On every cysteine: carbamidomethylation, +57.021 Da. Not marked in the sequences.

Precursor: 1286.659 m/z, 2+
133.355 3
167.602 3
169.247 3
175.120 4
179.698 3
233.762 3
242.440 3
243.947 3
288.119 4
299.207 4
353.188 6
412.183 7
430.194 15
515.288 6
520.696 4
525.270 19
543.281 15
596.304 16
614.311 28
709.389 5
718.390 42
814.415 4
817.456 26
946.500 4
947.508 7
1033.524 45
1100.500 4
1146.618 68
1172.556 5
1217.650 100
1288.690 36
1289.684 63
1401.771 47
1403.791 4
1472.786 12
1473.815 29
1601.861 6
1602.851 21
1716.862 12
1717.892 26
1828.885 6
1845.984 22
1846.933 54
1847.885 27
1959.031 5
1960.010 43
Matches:
1. AATEGIAIEDEALAALSEVGANSTLR (near certain, 99%)
Explained intensity: 61%
From protein: RuvB-like helicase (LOC113495045, A0A7E5VM91)
Peak assignments:
133.355 3 n/a
167.602 3 n/a
169.247 3 n/a
175.120 4 y(1)
179.698 3 n/a
233.762 3 n/a
242.440 3 n/a
243.947 3 n/a
288.119 4 TEG internal
299.207 4 n/a
353.188 6 n/a
412.183 7 b(5)-H2O
430.194 15 b(5)
515.288 6 a(6)
520.696 4 n/a
525.270 19 b(6)-H2O
543.281 15 b(6)
596.304 16 b(7)-H2O
614.311 28 b(7)
709.389 5 b(8)-H2O
718.390 42 y(7)
814.415 4 n/a
817.456 26 y(8)
946.500 4 y(9)
947.508 7 n/a
1033.524 45 y(10)
1100.500 4 b(11)
1146.618 68 y(11)
1172.556 5 n/a
1217.650 100 y(12)
1288.690 36 y(13)
1289.684 63 n/a
1401.771 47 y(14)
1403.791 4 n/a
1472.786 12 y(15)
1473.815 29 n/a
1601.861 6 y(16)
1602.851 21 n/a
1716.862 12 y(17)
1717.892 26 n/a
1828.885 6 y(18)-NH3
1845.984 22 n/a
1846.933 54 n/a
1847.885 27 n/a
1959.031 5 y(19)
1960.010 43 n/a

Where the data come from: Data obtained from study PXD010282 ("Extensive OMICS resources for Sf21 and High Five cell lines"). Species listed for the study: Spodoptera frugiperda and Trichoplusia ni. The peptides result from digestion with trypsin. Note that fragments of known charge are reported as if singly charged.